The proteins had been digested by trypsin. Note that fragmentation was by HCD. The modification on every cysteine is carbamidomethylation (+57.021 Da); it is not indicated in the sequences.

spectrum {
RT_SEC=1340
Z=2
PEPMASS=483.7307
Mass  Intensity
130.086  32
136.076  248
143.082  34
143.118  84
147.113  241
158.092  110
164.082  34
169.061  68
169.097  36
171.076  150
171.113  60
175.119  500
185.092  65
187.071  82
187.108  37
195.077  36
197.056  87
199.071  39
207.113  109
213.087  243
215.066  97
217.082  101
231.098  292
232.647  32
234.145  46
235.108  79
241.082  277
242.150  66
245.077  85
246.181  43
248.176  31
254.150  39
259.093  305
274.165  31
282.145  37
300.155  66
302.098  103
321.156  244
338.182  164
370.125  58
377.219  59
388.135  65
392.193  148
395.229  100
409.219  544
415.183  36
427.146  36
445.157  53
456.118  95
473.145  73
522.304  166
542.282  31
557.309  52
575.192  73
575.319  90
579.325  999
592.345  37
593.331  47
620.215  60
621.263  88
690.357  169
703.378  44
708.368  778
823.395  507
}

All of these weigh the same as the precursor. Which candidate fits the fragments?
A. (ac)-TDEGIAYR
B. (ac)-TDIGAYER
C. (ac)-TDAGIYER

Selected: A, (ac)-TDEGIAYR. How many b and y ions does each candidate match? 10 for A, 4 for B and 4 for C.

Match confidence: 99%
Peak assignments:
| m/z | ion |
|---|---|
| 136.076 | immonium Y |
| 143.118 | internal-GI-CO |
| 158.092 | y1-NH3 |
| 169.061 | internal-EG-H2O |
| 171.113 | internal-GI |
| 175.119 | y1 |
| 187.071 | internal-EG |
| 207.113 | internal-AY-CO |
| 217.082 | internal-DE-CO |
| 231.098 | a2 |
| 235.108 | internal-AY |
| 241.082 | b2-H2O |
| 242.150 | internal-GIA |
| 245.077 | internal-DE |
| 259.093 | b2 |
| 282.145 | internal-EGI-H2O |
| 300.155 | internal-EGI |
| 302.098 | internal-DEG |
| 321.156 | y2-NH3 |
| 338.182 | y2 |
| 370.125 | b3-H2O |
| 388.135 | b3 |
| 392.193 | y3-NH3 |
| 409.219 | y3 |
| 415.183 | internal-DEGI |
| 427.146 | b4-H2O |
| 445.157 | b4 |
| 522.304 | y4 |
| 579.325 | y5 |
| 690.357 | y6-H2O |
| 708.368 | y6 |
| 823.395 | y7 |